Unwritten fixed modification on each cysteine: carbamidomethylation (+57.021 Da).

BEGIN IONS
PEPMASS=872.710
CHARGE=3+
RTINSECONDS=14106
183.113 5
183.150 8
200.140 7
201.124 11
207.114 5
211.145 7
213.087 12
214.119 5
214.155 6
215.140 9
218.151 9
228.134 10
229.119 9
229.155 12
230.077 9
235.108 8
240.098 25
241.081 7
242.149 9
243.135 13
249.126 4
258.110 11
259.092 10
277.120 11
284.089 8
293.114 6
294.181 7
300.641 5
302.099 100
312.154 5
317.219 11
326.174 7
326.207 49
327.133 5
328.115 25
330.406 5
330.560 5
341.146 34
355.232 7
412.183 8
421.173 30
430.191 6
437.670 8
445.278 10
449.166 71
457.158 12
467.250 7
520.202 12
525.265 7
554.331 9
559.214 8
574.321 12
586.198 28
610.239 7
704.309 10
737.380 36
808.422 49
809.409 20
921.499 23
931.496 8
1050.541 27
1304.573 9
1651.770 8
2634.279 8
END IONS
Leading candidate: (+43.01)-EEFASTCPDDEEIELAYEQVAK
Posterior probability: 99%
Not ruled out: none
Monoisotopic mass: 2615.1221 Da; Explained intensity: 66%; Source protein: Chloride intracellular channel protein 1 (CLIC1, O00299); Species: Homo sapiens; Order not shown by the fragments: E1-E2, S5-P8, D9-I13, A21-K22
What each peak is: y2 = 218.151 | y3 = 317.219 | y4 = 445.278 | y5 = 574.321 | y6 = 737.380 | y7 = 808.422 | y8 = 921.499 | y9 = 1050.541 | y14 = 1651.770 | b2 = 302.099 | b3 = 449.166 | b4 = 520.202 | y2-H2O = 200.140 | y2-NH3 = 201.124 | b2-H2O = 284.089 | a3 = 421.173 | internal-AY-CO = 207.114 | internal-PD = 213.087 | internal-EI-CO = 215.140 | internal-QV = 228.134 | internal-AY = 235.108 | internal-EQ-H2O = 240.098 | internal-EE-H2O = 241.081 | internal-EI = 243.135 | internal-EF-CO = 249.126 | internal-EQ = 258.110 | internal-EE = 259.092 | internal-EF = 277.120 | internal-YE = 293.114 | internal-PDD = 328.115 | internal-PDDE = 457.158 | internal-PDDEE = 586.198

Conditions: The analysed material came from Homo sapiens. Sample conditions: material: eutopic endometrial stromal cells; clinical group: control (no endometriosis); method: SILAC spike-in standard, Q Exactive LC-MS/MS. For digestion, trypsin was used. Fragmentation = HCD.